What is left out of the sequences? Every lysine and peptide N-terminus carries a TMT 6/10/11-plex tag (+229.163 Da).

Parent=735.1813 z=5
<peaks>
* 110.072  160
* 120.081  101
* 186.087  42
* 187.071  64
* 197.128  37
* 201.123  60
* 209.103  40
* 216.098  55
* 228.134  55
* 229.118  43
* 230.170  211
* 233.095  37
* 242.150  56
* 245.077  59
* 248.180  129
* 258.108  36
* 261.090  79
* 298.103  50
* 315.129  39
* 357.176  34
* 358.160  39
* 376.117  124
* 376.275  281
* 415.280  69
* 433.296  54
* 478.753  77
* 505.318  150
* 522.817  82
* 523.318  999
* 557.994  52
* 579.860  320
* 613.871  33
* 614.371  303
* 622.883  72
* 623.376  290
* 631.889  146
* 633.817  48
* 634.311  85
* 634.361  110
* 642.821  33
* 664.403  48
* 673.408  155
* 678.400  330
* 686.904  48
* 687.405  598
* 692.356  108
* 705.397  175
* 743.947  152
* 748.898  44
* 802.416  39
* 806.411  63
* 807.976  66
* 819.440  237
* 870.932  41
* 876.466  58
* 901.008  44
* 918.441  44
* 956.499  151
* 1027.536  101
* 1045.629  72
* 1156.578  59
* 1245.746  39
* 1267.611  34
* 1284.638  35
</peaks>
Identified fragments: y1 = 376.275; y2 = 505.318; y3 = 634.361; y4 = 705.397; y5 = 819.440; y6 = 956.499; y6 2+ = 478.753; y7 = 1027.536; y8 = 1156.578; y9 = 1284.638; y9 2+ = 642.821; y10 2+ = 692.356; y11 2+ = 748.898; y12 2+ = 806.411; y13 2+ = 870.932; b3 2+ = 415.280; b5 = 1045.629; b5 2+ = 523.318; b6 2+ = 579.860; b7 = 1245.746; b7 2+ = 623.376; b8 2+ = 687.405; b9 2+ = 743.947; b10 2+ = 807.976; b12 2+ = 901.008; y5-NH3 = 802.416; y9-NH3 = 1267.611; y9-H2O 2+ = 633.817; y9-NH3 2+ = 634.311; b7-H2O 2+ = 614.371; b8-H2O 2+ = 678.400; QG internal = 186.087; GE internal = 187.071; IS internal = 201.123; AH internal = 209.103; SQ internal = 216.098; VQ internal = 228.134; DI internal = 229.118; EM-CO internal = 233.095; QL internal = 242.150; ED internal = 245.077; QE internal = 258.108; EM internal = 261.090; QGE internal = 315.129; VQE internal = 357.176; EDI internal = 358.160; MED internal = 376.117; imm(H) = 110.072; cleaved tag = 230.170
Peptide candidates:
#1 KLETDISQLQGEMEDIVQEAHNAEEK [0.99]
Modified residues: only the fixed ones
Molecular formula: C148[13C]12H262N37[15N]3O55S
Calculated monoisotopic mass: 3670.8969 Da
Precursor mass error: -7.3 ppm
Bond coverage: 21 of 25
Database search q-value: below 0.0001
Protein match: Myosin-1 (MYH1, Q8MJV0)
Protein's organism: Equus caballus
Observed mass: 3670.870 Da

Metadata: The sample is from Equus caballus. Recorded for this sample: strain: Thoroughbred; material: gluteus medius muscle; mixed groups: 5 RER-susceptible and 5 control horses in one TMT11 multiplex. The protein sample was treated with trypsin for digestion. The mass spectrometer was Q Exactive HF.